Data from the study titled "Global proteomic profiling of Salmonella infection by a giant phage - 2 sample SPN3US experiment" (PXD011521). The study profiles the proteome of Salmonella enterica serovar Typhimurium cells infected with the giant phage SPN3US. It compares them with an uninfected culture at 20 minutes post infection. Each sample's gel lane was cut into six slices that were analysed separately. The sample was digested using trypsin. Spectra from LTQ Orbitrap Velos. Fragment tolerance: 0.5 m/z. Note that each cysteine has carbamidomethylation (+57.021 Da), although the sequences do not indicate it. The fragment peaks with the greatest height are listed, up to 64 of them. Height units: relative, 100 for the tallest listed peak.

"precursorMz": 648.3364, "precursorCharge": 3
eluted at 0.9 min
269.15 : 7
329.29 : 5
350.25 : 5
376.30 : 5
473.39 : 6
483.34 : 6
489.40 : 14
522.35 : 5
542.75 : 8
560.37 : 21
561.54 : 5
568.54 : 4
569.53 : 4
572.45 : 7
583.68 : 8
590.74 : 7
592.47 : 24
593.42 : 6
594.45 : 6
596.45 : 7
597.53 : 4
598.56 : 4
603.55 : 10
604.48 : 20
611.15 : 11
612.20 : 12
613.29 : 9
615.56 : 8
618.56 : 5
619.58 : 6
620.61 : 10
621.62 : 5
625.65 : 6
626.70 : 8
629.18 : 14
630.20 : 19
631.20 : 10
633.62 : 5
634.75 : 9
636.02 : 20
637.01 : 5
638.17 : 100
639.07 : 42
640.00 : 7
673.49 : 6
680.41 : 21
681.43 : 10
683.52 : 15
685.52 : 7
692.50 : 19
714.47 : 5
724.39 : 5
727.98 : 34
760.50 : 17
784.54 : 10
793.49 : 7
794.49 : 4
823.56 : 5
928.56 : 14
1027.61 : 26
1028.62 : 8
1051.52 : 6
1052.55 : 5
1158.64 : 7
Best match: KYGHDIPDSAVSLAINSR (confidence 90%)
Mods: none
Formula: C84H135N25O28
Intensity explained: 29%
Labelled peaks: 727.98 = b(14)++, 592.47 = b(11)++, 560.37 = y(5), 636.02 = b(12)++, 692.50 = b(13)++, 760.50 = y(7), 683.52 = b(13)-H2O++, 489.40 = y(4), 784.54 = b(15)++, 542.75 = b(10)++, 615.56 = y(12)++, 793.49 = b(7)-H2O, 673.49 = y(6), 561.54 = y(5) isotope, 714.47 = b(6), 376.30 = y(3)